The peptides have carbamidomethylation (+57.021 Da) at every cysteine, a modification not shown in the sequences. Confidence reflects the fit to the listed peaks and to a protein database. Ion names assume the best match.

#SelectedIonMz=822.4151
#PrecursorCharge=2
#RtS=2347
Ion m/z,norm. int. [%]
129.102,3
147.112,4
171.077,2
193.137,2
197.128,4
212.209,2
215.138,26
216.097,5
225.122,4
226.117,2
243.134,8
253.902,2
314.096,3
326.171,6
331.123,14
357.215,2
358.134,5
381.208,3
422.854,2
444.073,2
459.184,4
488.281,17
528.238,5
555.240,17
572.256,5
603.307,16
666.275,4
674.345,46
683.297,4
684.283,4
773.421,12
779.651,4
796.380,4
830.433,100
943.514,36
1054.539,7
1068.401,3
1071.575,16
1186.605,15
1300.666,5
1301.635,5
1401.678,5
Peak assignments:
mz,ion
147.11,y1 +K
488.28,y4 +NQV
603.31,y5 +D
674.35,y6 +A
773.42,y7 +V
830.43,y8 +G
943.51,y9 +L
1071.58,y10 +Q
1186.61,y11 +D
1401.68,y13 +TN
243.13,b2 +EI
129.10,y1-H2O
357.22,y3-NH3
1054.54,y10-NH3
225.12,b2-H2O
326.17,b3-H2O
555.24,b5-H2O
683.30,b6-H2O
684.28,b6-NH3
796.38,b7-H2O
215.14,a2
216.10,internal-TN
331.12,internal-TND
358.13,internal-NDQ
459.18,internal-TNDQ
ID: EITNDQLGVADNQVK
Reliability: 0.99
Chemical formula: C68H114N20O27
Theoretical neutral mass: 1642.8162 Da
Precursor mass error: -0.4 ppm
Explained intensity: 87%
Backbone bonds with an ion: 10 of 14
Source protein: Small ribosomal subunit protein uS2 (GSPATT00020499001, A0DUX0)

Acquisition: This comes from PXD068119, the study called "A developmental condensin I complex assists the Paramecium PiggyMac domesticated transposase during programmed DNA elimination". The sample comes from Paramecium tetraurelia. The digest was prepared with trypsin. The mass spectrometer was timsTOF Pro 2.